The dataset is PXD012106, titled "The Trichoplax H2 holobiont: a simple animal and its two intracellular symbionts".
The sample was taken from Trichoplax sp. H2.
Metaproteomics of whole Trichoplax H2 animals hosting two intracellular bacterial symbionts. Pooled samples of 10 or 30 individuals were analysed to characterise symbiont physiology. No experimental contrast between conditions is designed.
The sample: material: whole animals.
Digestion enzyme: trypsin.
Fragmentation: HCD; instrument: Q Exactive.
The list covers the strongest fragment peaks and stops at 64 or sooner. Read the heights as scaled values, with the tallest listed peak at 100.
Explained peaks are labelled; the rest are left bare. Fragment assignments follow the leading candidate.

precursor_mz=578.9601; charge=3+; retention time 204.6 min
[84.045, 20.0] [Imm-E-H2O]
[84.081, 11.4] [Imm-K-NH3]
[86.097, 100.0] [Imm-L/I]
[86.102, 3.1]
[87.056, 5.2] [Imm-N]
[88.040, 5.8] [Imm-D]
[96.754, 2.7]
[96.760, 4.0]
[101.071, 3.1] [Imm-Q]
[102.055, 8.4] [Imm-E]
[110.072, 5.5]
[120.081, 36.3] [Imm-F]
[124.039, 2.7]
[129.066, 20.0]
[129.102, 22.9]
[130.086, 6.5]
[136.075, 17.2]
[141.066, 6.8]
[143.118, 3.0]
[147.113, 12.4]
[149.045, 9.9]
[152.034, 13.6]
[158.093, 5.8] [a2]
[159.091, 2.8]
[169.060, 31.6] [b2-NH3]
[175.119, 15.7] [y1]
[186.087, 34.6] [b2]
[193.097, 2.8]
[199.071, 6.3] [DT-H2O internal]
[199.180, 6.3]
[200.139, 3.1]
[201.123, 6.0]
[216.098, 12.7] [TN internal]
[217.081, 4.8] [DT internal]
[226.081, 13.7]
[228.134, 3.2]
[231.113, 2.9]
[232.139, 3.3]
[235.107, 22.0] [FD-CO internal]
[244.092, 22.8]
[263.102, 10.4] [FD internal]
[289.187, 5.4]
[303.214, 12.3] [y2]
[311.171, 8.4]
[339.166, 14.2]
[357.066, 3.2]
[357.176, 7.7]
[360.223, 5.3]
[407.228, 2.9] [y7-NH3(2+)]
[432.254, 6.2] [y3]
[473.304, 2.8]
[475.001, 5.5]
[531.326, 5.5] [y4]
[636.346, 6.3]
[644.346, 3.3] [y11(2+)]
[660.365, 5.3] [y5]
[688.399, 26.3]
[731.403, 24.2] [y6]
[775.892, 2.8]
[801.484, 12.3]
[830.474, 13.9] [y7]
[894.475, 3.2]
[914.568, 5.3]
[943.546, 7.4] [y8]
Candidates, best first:
  GQFDTNELVAEVEKR 99%
Mods: none; Theoretical neutral mass: 1733.8584 Da; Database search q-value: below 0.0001; Order not fixed by the main ion series: G1-Q2, F3-D4, T5-E7
Probable co-eluting peptide: ENLLSQLAAAK/2 at m/z 579.33, with 147.11 = y1, 244.09 = b2, 289.19 = y3, 357.18 = b3, 360.22 = y4, 473.30 = y5, 688.40 = y7, 801.48 = y8, 914.57 = y9